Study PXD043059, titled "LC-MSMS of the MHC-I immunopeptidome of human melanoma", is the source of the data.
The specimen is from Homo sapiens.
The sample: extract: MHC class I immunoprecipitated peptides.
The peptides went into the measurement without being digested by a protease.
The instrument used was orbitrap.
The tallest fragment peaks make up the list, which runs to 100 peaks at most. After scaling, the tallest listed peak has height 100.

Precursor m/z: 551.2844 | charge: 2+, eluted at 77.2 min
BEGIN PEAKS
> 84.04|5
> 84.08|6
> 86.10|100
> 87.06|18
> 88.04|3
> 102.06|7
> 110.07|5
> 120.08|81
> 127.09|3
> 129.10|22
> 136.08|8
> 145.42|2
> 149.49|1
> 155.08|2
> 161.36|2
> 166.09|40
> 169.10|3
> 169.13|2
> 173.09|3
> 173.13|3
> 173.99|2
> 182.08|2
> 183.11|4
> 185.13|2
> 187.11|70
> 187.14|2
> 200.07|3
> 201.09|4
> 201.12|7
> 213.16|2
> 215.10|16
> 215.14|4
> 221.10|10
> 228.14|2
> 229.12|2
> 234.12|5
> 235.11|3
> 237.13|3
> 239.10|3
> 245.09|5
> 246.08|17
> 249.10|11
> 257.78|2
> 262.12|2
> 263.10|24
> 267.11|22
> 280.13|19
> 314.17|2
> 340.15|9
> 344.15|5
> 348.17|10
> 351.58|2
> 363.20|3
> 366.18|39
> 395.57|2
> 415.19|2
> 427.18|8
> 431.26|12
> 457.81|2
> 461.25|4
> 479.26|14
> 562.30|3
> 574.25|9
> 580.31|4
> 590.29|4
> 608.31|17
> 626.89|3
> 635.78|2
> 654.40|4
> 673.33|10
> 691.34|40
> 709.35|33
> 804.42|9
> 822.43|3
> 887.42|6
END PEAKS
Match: EHVLETINF, 0.99
PTMs: none | Elemental formula: C50H76N12O16 | From protein: CCR4-NOT transcription complex subunit 1 (CNOT1, A5YKK6) | Residues: 2005-2013 | Protein's organism: Homo sapiens | Precursor neutral mass: 1100.554 Da | Residues whose order the peaks leave open: E1-H2
Peaks accounted for:
  86.10 L/I immonium
  120.08 F immonium
  691.34 b6-H2O
  166.09 y1
  366.18 b3
  709.35 b6
  263.10 y2-NH3
  267.11 b2
  280.13 y2
  87.06 N immonium
  608.31 b5
  479.26 b4
  249.10 b2-H2O
  348.17 b3-H2O
  804.42 b7-H2O
  102.06 a1
  110.07 H immonium
  84.04 E-H2O immonium
  215.14 int TI
  580.31 a5
  461.25 b4-H2O
  590.29 b5-H2O
  237.13 int HV
  822.43 b7
  228.14 int IN
  213.16 int VL
  187.14 int TI-CO